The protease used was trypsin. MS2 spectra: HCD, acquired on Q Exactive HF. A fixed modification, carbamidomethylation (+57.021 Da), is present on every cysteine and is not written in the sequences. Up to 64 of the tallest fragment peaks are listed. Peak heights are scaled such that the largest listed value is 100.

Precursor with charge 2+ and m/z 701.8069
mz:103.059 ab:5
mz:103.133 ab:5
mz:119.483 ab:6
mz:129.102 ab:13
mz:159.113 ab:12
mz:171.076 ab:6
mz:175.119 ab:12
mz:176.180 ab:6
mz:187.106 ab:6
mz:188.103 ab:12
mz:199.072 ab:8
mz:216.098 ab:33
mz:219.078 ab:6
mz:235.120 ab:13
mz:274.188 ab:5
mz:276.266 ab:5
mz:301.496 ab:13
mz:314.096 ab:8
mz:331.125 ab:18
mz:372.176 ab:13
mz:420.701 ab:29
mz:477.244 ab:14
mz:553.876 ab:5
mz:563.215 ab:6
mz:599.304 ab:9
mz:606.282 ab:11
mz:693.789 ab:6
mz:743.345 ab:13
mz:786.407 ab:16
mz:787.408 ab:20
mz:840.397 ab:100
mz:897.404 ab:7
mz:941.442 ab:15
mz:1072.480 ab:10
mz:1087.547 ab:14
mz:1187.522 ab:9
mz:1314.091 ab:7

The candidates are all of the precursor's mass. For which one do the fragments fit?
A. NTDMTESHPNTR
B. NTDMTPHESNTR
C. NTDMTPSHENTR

Answer: B
Matches (b and y ions) = 9 for A, 13 for B and 11 for C.

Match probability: 0.99
Identified fragments:
- 175.119: y1
- 188.103: a2
- 199.072: b2-NH3
- 216.098: b2
- 235.120: internal PH
- 314.096: b3-NH3
- 331.125: b3
- 372.176: y6++
- 420.701: y7++
- 477.244: y4
- 563.215: b5
- 606.282: y5
- 743.345: y6
- 840.397: y7
- 941.442: y8
- 1072.480: y9
- 1187.522: y10